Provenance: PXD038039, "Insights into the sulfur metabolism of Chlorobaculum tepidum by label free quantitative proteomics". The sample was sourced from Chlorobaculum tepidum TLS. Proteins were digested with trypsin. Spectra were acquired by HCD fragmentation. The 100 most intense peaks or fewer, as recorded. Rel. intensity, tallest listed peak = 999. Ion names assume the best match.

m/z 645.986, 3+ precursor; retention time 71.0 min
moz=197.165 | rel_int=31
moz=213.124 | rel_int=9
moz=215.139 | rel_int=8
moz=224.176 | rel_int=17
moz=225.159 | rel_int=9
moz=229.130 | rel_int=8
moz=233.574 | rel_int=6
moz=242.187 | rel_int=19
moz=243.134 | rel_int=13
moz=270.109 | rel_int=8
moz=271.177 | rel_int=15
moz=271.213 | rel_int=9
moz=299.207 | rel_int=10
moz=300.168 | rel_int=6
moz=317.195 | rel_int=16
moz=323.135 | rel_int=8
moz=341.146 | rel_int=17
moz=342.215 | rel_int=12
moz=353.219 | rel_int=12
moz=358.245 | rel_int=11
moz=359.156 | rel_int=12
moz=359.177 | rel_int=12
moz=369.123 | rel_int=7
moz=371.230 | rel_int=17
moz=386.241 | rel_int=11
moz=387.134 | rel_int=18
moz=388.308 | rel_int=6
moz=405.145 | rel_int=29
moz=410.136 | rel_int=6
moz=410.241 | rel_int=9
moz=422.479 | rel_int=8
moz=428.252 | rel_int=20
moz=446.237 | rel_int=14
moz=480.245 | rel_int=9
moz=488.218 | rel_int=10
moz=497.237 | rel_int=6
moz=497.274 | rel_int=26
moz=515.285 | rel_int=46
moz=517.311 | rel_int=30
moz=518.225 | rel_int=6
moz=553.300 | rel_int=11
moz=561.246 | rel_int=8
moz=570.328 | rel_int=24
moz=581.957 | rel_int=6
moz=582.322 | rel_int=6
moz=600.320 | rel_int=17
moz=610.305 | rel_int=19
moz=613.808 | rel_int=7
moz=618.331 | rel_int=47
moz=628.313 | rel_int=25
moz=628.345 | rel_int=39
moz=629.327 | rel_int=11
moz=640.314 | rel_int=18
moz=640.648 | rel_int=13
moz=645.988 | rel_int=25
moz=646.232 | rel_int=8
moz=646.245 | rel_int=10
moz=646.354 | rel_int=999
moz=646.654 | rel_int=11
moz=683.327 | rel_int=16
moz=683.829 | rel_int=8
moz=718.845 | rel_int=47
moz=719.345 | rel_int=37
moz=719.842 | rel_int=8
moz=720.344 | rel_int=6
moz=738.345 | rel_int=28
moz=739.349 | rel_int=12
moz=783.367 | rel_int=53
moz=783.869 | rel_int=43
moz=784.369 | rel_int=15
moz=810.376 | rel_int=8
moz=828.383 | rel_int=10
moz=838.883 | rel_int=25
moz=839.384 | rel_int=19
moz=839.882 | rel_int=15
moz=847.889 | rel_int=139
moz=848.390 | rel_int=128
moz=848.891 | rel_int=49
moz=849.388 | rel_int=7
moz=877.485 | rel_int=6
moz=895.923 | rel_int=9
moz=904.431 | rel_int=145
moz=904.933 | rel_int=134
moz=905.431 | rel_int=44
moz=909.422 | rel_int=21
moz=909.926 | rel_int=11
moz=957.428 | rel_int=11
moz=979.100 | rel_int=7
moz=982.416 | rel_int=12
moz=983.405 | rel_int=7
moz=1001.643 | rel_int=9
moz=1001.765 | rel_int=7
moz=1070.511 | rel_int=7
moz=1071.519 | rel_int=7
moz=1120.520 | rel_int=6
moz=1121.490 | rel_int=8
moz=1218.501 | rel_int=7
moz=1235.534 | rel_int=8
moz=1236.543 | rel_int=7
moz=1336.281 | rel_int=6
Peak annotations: 317.195: y3, 446.237: y4, 738.345: y6, 982.416: y8, 683.327: y11²⁺, 718.845: y12²⁺, 783.367: y13²⁺, 847.889: y14²⁺, 904.431: y15²⁺, 242.187: b2, 371.230: b3, 229.130: y2-NH3, 300.168: y3-NH3, 1121.490: y9-NH3, 561.246: y9-NH3²⁺, 1235.534: y10-NH3, 838.883: y14-H2O²⁺, 895.923: y15-NH3²⁺, 224.176: b2-H2O, 225.159: b2-NH3, 353.219: b3-H2O, 553.300: b5-H2O, 640.314: precursor-NH3³⁺, 645.988: precursor³⁺, 215.139: internal LE-CO, 243.134: internal LE, 640.648: precursor-NH3³⁺ isotope, 683.829: y11²⁺ isotope, 719.345: y12²⁺ isotope, 719.842: y12²⁺ 2nd isotope, 720.344: y12²⁺ 3rd isotope, 739.349: y6 isotope, 783.869: y13²⁺ isotope, 784.369: y13²⁺ 2nd isotope, 839.384: y14-H2O²⁺ isotope, 839.882: y14-H2O²⁺ 2nd isotope, 848.390: y14²⁺ isotope, 848.891: y14²⁺ 2nd isotope, 849.388: y14²⁺ 3rd isotope, 904.933: y15²⁺ isotope, 905.431: y15²⁺ 2nd isotope, 1236.543: y10-NH3 isotope
Proposed sequence: KLEEAINREDYEEAAR (prob. 99%)
Modified residues: none; Elemental formula: C81H130N24O31; Share of listed intensity explained: 41%; Bond coverage: 9 of 15; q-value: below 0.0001; Source protein: BFN domain-containing protein (CT0265, Q8KFQ7); Location: 173-188; Precursor neutral mass: 1934.936 Da; Residues whose order the peaks leave open: I6-R8, E9-D10, Y11-E12, A14-R16